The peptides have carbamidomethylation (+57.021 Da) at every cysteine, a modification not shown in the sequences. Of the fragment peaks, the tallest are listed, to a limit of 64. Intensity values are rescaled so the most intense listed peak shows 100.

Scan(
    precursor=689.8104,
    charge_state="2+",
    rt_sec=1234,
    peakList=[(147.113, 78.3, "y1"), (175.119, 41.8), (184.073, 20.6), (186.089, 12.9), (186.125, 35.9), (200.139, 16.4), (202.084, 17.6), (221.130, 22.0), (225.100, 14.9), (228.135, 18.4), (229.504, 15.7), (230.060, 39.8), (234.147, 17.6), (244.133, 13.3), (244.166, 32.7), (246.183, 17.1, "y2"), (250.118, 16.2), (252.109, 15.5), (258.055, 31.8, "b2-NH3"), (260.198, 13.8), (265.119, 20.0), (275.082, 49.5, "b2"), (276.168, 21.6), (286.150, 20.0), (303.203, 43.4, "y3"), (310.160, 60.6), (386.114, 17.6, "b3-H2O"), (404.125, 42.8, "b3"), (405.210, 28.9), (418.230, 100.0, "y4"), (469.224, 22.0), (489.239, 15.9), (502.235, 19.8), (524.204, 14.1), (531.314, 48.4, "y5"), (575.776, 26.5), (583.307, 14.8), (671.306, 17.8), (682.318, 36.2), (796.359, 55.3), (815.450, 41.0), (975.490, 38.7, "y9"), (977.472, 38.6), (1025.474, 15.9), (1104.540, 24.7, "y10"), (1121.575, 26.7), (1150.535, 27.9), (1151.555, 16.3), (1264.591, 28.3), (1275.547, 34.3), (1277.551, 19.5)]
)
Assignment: CNECGNIIN(+0.98)GVK, near certain, 99%
Modifications: deamidation on N9
Calculated mass: 1377.6017 Da
Error: +3.3 ppm
Intensity explained: 33%
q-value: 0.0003
Measured neutral mass: 1377.606 Da
Stretches of unproven order: C1-N2, C4-I7

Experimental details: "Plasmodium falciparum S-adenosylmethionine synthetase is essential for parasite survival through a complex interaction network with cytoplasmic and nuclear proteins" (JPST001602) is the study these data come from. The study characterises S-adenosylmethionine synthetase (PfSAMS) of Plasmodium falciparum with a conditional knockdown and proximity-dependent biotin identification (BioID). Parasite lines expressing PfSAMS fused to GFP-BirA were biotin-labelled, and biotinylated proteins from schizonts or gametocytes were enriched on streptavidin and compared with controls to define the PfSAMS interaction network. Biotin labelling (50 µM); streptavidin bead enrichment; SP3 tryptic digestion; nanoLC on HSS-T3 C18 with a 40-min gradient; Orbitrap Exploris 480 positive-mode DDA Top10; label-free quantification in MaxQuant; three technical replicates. Sample details: organism: Plasmodium falciparum; strain: NF54; extract: streptavidin pull-down of biotinylated proteins; method: nanoLC-MS/MS Orbitrap Exploris 480 DDA positive mode. The peptides result from digestion with trypsin. The fragmentation method was HCD.